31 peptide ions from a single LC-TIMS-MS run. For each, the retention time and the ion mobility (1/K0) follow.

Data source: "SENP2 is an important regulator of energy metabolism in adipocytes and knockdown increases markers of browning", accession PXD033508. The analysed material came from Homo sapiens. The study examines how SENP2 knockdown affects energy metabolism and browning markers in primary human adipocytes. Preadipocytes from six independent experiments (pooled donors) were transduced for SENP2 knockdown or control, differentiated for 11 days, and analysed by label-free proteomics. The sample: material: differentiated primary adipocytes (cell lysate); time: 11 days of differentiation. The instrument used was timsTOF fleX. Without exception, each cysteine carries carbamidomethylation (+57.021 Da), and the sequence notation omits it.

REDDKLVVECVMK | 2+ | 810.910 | 20.0 min | 1.014
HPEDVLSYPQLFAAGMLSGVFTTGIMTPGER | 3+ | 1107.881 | 80.1 min | 1.281
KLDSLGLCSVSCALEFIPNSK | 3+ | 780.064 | 65.0 min | 0.865
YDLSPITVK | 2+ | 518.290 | 30.1 min | 0.824
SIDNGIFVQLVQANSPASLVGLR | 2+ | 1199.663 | 79.3 min | 1.274
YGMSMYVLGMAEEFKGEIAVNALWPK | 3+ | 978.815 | 80.0 min | 1.215
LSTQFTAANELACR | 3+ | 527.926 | 30.4 min | 0.802
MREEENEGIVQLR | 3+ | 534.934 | 16.9 min | 0.804
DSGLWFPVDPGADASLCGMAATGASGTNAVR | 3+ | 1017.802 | 70.0 min | 1.160
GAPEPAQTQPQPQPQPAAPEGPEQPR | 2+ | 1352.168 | 11.9 min | 1.283
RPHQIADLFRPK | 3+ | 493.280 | 18.3 min | 0.775
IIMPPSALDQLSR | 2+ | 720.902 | 47.0 min | 0.977
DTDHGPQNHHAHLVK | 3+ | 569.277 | 3.8 min | 0.766
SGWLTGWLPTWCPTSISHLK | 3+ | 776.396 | 78.0 min | 0.952
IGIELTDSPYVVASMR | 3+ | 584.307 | 56.0 min | 0.837
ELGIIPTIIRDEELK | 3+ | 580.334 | 60.9 min | 0.884
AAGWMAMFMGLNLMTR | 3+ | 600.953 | 80.5 min | 0.881
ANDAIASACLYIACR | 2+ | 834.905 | 41.1 min | 1.040
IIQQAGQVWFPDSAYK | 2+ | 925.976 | 45.7 min | 1.090
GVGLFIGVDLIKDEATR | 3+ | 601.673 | 65.6 min | 0.803
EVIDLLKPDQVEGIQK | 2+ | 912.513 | 41.0 min | 1.104
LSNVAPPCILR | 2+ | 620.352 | 30.9 min | 0.902
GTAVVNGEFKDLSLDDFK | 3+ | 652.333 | 48.4 min | 0.898
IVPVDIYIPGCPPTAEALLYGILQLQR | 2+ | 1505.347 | 80.8 min | 1.477
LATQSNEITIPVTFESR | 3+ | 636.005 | 46.6 min | 0.905
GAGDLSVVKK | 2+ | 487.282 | 5.7 min | 0.819
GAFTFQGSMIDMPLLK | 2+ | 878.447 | 74.5 min | 1.068
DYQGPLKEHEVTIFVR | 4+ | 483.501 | 35.1 min | 0.767
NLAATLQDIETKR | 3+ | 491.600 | 39.1 min | 0.768
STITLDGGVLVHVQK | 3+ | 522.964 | 34.4 min | 0.855
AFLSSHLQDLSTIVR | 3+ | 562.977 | 49.7 min | 0.823